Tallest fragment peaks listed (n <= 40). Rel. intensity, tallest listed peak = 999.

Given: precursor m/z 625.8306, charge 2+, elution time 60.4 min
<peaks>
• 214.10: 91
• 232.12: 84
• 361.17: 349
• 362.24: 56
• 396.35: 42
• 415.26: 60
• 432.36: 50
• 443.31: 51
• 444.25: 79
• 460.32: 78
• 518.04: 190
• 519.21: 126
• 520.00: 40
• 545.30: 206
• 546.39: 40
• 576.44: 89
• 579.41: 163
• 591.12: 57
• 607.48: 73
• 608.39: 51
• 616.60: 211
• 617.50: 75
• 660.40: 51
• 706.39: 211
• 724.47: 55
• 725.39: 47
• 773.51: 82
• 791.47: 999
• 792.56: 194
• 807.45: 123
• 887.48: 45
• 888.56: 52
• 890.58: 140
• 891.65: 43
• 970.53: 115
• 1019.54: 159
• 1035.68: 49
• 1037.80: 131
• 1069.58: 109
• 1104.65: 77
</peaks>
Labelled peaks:
y4	579.41
y6 +PD	791.47
y6++	396.35
y7 +V	890.58
y8 +F	1037.80
y9++ +N	576.44
b2 +VN	214.10
b3 +F	361.17
b4 +V	460.32
b9	1104.65
y6-H2O	773.51
y8-H2O	1019.54
b4-NH3	443.31
a4	432.36
b3 isotope	362.24
y6 isotope	792.56
y7 isotope	891.65
Suggested sequence: VNFVPDRFEK [almost certain, 99%]
Mods: none; Chemical formula: C58H87N15O16; Precursor mass error: +0.9 ppm; Share of listed intensity explained: 57%; Protein: Valine--tRNA ligase (valS, Q05873); Location: 385-394; Precursor neutral mass: 1249.647 Da; Order taken from the database: P5-D6, R7-E9

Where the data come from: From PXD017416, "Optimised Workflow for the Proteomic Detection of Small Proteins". In terms of species, the sample is from Bacillus subtilis subsp. subtilis str. 168. The sample: strain: 168 trp+; material: cells; extract: trypsin digest; method: LTQ Orbitrap Elite, CID. The protease used was trypsin. Fragmentation mode: CID. MS2 resolution: low (0.5 m/z tolerance).